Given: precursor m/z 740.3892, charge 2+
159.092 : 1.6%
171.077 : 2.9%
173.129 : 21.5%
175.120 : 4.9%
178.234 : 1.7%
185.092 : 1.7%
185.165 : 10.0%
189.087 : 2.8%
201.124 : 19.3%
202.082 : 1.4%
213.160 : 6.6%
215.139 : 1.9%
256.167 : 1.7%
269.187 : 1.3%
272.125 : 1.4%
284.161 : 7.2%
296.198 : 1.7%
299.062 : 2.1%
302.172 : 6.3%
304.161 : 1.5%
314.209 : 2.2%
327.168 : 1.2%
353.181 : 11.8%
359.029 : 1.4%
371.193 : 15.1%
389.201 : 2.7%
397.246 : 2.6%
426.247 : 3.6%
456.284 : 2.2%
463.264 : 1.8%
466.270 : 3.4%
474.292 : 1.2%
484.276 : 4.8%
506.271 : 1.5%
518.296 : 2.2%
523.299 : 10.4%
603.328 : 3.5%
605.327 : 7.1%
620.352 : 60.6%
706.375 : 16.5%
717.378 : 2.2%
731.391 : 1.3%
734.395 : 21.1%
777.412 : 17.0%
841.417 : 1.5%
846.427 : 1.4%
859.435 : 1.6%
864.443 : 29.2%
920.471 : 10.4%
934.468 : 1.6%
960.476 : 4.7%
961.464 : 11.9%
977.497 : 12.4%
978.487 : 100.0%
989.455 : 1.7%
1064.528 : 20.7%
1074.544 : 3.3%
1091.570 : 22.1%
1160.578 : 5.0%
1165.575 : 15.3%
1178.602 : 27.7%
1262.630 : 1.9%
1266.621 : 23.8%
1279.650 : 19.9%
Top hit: SLTSINSATSTLER
Reliability: 99%
Modifications: none | Formula: C60H106N18O25 | Calculated monoisotopic mass: 1478.7577 Da | Mass error: +4.2 ppm | Explained intensity: 58% | Cleavages seen: 11 of 13 | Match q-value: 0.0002 | Source protein: Golgi-specific brefeldin A-resistance guanine nucleotide exchange factor 1 (LOC113503891, A0A7E5WNB1) | Species: Trichoplusia ni | Neutral mass: 1478.764 Da | Order taken from the database: S1-L2, T11-L12
Peak annotations: 171.077 (internal-TS-H2O), 173.129 (a2), 175.120 (y1), 189.087 (internal-TS), 201.124 (b2), 202.082 (internal-NS), 215.139 (internal-LT), 284.161 (b3-H2O), 302.172 (b3), 304.161 (y2), 371.193 (b4-H2O), 389.201 (b4), 484.276 (b5-H2O), 518.296 (y4), 605.327 (y5), 706.375 (y6), 777.412 (y7), 846.427 (y8-H2O), 864.443 (y8), 960.476 (y9-H2O), 961.464 (y9-NH3), 978.487 (y9), 1074.544 (y10-NH3), 1091.570 (y10), 1178.602 (y11), 1262.630 (y12-NH3), 1279.650 (y12)

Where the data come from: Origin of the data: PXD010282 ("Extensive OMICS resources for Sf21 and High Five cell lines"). Species in the dataset: Spodoptera frugiperda and Trichoplusia ni. Sample details: strain: High Five; material: cells; extract: tryptic peptides, high pH reversed-phase prefractionated; method: MaxQuant Andromeda peak list, HCD FTMS. Protease used: trypsin. Charge deconvolution was applied to those fragments whose charge was readable.